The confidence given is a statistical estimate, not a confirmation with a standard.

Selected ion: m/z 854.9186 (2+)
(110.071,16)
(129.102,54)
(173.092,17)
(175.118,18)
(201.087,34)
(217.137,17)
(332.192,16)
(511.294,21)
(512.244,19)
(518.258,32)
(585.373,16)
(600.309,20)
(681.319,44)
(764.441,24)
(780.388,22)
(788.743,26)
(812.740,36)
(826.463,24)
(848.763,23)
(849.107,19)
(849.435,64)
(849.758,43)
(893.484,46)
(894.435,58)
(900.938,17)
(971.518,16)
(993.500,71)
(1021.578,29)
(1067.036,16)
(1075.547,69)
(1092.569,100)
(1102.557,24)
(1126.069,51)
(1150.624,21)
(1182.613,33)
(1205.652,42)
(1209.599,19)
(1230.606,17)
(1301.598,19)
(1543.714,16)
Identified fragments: 332.19 (y4) | 518.26 (y6) | 681.32 (y7) | 780.39 (y8) | 894.44 (y9) | 993.50 (y10) | 1092.57 (y11) | 1205.65 (y12) | 129.10 (y1-18) | 1075.55 (y11-17)
Possible identities:
1. SANGC(+71.04)IVVNVYGEGAGK | favoured

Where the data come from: The sample is from Akkermansia muciniphila ATCC BAA-835. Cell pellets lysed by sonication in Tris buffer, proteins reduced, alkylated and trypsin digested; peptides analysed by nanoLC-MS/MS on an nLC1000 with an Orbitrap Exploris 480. Sample conditions: strain: MucT (ATCC BAA-835); material: cells; medium: basal medium; treatment: vehicle control; time: 21 h. The protease used was trypsin. These are HCD spectra acquired on Orbitrap Exploris 480.